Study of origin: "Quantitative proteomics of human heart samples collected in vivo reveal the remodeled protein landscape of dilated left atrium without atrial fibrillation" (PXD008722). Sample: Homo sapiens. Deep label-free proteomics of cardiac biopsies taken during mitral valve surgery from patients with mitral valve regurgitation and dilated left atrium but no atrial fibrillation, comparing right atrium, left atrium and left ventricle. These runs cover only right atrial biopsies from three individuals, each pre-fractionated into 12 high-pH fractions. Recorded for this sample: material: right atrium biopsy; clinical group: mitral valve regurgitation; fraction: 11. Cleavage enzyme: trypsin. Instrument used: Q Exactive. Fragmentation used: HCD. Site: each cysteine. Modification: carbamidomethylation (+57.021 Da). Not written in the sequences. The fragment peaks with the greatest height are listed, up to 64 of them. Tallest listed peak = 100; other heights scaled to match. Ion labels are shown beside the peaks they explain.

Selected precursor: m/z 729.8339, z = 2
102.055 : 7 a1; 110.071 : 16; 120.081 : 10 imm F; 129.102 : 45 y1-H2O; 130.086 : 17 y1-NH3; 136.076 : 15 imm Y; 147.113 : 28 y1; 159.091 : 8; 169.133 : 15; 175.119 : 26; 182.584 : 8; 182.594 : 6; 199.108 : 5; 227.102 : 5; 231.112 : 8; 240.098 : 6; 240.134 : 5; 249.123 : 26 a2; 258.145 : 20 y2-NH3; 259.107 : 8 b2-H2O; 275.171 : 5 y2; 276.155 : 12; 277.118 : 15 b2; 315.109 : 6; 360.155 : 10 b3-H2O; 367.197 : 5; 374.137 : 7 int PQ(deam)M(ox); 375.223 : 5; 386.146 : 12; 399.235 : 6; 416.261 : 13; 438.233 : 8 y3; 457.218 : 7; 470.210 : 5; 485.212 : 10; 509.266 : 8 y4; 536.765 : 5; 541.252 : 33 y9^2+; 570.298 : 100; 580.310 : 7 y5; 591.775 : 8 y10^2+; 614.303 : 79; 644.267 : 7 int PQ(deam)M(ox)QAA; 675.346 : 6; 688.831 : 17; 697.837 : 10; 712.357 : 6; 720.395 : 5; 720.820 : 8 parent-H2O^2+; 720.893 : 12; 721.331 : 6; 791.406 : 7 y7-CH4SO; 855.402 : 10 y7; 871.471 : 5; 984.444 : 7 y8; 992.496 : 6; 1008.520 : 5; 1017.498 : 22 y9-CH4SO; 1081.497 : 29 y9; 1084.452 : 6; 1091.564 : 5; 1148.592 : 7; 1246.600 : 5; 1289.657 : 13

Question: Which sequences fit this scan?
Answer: EFTPQ(deam)M(ox)QAAYQK
Confidence: very likely, 95%

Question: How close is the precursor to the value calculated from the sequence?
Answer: The computed m/z is 729.8321; the error is therefore +2.4 ppm.